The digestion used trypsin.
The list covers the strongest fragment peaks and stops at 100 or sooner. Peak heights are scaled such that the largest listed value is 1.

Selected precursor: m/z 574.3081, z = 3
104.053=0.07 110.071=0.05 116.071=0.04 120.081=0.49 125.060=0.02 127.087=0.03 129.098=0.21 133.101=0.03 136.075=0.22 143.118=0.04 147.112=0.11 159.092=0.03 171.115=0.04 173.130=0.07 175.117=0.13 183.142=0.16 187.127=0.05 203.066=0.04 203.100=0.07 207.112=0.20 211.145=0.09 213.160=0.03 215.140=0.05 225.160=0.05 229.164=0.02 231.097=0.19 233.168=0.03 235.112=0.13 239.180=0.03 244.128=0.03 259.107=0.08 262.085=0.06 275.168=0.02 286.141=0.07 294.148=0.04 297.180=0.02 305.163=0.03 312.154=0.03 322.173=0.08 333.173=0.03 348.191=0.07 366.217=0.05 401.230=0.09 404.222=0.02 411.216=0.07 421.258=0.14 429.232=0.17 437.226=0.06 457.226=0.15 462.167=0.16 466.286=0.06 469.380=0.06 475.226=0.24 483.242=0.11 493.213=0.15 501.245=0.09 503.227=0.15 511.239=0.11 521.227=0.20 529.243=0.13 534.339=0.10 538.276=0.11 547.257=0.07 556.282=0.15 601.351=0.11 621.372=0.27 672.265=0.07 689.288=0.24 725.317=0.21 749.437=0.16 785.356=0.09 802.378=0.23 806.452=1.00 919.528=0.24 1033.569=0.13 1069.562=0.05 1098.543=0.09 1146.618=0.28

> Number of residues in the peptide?
It has 15 residues.

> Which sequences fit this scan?
M(+15.99)NEALNLLGQSIVFR
How sure: almost certain

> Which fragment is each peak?
104.053 -> imm(M), 120.081 -> imm(F), 175.117 -> y1, 262.085 -> b2, 305.163 -> y2-NH3, 366.217 -> y6-H2O 2+, 404.222 -> y3-NH3, 421.258 -> y3, 462.167 -> b4, 534.339 -> y4, 621.372 -> y5, 672.265 -> b6-NH3, 689.288 -> b6, 749.437 -> y6, 785.356 -> b7-NH3, 802.378 -> b7, 806.452 -> y7, 919.528 -> y8